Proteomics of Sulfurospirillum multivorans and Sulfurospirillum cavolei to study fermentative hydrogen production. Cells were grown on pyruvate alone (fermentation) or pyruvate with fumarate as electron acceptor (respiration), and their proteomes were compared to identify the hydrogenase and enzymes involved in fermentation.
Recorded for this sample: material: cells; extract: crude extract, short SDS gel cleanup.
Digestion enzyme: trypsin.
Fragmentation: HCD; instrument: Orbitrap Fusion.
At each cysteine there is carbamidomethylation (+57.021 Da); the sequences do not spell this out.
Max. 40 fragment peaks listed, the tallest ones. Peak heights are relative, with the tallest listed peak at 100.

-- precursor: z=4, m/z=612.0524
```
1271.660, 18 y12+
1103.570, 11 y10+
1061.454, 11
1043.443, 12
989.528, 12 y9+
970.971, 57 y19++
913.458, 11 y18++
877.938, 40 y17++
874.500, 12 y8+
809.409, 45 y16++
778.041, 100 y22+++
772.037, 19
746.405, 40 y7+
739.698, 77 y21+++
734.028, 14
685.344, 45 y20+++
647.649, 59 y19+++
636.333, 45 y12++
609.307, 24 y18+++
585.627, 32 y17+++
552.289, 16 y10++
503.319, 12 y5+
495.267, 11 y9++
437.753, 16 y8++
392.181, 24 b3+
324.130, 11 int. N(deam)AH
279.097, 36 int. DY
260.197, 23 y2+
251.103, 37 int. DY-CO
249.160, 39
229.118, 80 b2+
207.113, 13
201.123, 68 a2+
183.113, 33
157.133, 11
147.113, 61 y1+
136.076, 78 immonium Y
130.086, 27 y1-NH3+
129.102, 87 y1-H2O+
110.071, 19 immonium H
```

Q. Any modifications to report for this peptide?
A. Yes. The peptide carries the following: deamidation on N5.

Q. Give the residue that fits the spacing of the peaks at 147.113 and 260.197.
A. A residue mass of 113.084, that of leucine or isoleucine (L/I), matches the observed gap of 113.084.

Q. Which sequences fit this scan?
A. IDYIN(deam)AHGTSTPANDKNETAAIK (confidence 95%)

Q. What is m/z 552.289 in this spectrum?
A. What appears at m/z 552.289 is y10++, namely the last 10 residues (NDKNETAAIK), charge 2+.

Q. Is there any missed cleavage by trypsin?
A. n = 1; after K16.

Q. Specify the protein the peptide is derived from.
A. 3-oxoacyl-[acyl-carrier-protein] synthase 2 (SMUL_2526, A0AA86AN82, Sulfurospirillum multivorans), residues 291 to 313.

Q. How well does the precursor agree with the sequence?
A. The m/z calculates to 612.0528, so the error is -0.6 ppm.